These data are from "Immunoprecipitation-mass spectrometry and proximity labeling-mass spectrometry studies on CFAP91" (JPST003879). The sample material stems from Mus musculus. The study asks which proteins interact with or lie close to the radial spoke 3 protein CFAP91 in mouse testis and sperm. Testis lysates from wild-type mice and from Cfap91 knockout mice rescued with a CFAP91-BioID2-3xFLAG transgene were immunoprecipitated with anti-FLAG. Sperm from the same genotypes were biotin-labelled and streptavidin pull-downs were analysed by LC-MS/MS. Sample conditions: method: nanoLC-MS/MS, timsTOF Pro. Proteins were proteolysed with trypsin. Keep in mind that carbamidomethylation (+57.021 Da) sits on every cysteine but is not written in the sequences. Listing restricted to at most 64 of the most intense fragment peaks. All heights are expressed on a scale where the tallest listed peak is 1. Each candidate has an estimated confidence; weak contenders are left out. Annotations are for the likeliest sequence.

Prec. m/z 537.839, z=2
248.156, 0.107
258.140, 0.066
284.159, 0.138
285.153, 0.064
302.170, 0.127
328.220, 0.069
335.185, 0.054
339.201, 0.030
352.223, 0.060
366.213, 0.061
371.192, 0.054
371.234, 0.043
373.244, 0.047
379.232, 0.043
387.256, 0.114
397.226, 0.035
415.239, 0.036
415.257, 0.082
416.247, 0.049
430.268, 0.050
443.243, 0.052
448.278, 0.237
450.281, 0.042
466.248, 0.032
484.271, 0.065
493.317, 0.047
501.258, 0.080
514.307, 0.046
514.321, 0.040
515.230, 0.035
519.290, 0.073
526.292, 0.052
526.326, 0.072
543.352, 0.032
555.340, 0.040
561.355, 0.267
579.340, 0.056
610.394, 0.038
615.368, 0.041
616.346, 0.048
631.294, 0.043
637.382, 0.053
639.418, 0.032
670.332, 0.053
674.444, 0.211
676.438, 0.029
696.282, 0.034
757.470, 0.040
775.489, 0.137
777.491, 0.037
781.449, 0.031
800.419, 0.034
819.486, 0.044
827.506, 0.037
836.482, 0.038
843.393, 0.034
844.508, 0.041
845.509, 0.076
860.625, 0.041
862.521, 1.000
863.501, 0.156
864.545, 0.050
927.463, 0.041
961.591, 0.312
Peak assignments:
- 862.521: y8
- 961.591: y9
- 561.355: y5
- 448.278: y4
- 674.444: y6
- 284.159: internal STL-18
- 775.489: y7
- 302.170: internal STL
- 248.156: y2
- 845.509: y8-17
- 328.220: internal TLL
- 430.268: y4-18
- 844.508: y8-18
- 514.321: b5
- 757.470: y7-18
- 543.352: y5-18
Leading candidate: LVSTLLLSTK
P(correct): 99%
Alternative assignments: none found
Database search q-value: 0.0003
Organism: Mus musculus